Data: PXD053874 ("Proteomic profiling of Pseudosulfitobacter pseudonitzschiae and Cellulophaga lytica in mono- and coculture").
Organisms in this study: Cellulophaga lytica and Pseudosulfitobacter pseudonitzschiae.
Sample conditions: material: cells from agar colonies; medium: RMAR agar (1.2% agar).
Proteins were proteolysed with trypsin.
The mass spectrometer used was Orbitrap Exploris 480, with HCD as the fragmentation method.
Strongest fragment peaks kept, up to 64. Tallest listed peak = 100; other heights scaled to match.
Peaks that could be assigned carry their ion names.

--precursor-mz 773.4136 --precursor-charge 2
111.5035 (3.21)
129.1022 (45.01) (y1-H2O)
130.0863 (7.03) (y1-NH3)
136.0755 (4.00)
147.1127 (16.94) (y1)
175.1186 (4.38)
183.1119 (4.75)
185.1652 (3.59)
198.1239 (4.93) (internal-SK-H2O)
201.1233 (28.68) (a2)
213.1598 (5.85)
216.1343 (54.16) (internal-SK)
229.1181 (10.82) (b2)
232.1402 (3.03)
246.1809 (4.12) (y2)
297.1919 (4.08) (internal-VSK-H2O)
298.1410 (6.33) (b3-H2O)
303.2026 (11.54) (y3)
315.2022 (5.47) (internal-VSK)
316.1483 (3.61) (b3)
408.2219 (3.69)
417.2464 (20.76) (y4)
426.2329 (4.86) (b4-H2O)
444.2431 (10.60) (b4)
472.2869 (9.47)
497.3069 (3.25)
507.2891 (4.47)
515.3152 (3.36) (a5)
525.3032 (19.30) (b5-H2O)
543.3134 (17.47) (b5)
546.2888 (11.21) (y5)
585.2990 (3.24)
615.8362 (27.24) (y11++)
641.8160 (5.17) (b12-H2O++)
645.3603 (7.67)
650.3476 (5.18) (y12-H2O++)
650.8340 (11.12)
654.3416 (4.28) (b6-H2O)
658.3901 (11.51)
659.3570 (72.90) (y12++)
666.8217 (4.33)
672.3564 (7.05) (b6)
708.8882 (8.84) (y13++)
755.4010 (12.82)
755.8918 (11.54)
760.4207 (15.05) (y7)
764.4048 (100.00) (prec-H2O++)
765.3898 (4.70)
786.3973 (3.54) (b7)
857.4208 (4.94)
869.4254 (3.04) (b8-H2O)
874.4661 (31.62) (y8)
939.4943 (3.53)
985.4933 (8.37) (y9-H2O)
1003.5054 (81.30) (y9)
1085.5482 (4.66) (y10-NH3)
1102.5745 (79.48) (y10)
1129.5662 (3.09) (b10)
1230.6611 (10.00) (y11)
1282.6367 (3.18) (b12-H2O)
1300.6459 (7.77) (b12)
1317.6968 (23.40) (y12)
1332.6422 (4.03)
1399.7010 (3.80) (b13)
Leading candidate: EVSKVENTLENGVK (secure)
PTMs: none
Molecular formula: C65H112N18O25
Monoisotopic mass: 1544.8046 Da
Precursor error: +5.2 ppm
Explained intensity: 86%